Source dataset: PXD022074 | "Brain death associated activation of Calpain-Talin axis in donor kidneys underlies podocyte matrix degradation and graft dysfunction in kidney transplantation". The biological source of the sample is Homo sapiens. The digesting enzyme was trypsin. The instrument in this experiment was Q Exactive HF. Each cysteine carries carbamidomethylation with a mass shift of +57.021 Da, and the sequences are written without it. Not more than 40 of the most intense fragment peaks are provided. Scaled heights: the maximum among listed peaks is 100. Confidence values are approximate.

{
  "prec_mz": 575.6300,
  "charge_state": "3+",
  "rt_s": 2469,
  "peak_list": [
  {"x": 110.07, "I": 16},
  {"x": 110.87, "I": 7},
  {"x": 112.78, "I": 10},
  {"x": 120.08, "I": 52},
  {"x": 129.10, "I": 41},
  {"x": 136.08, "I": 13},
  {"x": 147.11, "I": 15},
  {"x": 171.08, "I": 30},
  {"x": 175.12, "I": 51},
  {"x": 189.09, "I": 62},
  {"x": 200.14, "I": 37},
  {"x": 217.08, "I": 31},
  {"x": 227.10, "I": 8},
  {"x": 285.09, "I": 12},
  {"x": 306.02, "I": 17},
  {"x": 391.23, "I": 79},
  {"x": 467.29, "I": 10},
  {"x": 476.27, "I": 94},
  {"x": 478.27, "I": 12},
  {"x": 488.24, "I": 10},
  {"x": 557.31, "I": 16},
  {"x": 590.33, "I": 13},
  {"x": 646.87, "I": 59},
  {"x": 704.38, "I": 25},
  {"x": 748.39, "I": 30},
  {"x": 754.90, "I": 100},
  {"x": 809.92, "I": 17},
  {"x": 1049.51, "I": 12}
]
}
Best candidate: SETDLLDIRSEYKR, probability 90%
Modifications: none
Elemental formula: C73H121N21O27
Precursor mass error: -3.4 ppm
Share of listed intensity explained: 51%
Cleavages seen: 6 of 13
Taxon: Homo sapiens
Neutral mass: 1723.868 Da
Residues whose order the peaks leave open: S1-E2, L6-D7, I8-K13
Assignments: 136.08 = Y immonium | 175.12 = y1 | 189.09 = a2 | 217.08 = b2 | 476.27 = y7++ | 590.33 = y9++ | 646.87 = y10++ | 704.38 = y11++ | 754.90 = y12++